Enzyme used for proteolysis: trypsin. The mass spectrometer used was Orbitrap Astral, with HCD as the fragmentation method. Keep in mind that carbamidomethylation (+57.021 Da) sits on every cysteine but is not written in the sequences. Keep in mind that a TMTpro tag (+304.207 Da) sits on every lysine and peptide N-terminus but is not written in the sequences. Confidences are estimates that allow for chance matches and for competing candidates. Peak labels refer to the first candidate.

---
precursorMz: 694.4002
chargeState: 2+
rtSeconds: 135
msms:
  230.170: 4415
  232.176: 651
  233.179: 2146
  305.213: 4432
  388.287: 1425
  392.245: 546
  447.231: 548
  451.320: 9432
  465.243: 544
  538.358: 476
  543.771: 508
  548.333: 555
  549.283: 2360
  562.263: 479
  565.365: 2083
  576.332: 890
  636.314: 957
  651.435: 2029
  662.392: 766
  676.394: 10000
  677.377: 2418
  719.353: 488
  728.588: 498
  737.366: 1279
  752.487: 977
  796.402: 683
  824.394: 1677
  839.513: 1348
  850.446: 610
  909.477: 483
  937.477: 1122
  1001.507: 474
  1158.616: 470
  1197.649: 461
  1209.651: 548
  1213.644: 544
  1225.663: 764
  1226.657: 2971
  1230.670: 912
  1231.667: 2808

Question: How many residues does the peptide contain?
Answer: Residue count: 7.

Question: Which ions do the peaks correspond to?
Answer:
- y1, 451.320
- whole tag, 305.213
- b2, 549.283
- y3, 651.435
- b5, 824.394
- y5, 839.513
- b4, 737.366
- b6, 937.477
- y4, 752.487
- b3, 636.314
- a5, 796.402
- b4-H2O, 719.353
- a6, 909.477

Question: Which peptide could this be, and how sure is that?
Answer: {"EDSTSIK": "very high, 98%"}

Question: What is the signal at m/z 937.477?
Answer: m/z 937.477 is identified as b6, representing the first 6 residues (EDSTSI), charge 1+.

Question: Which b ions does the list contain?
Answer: b2, b3, b4, b5 and b6.

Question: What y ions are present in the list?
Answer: y1, y3, y4 and y5.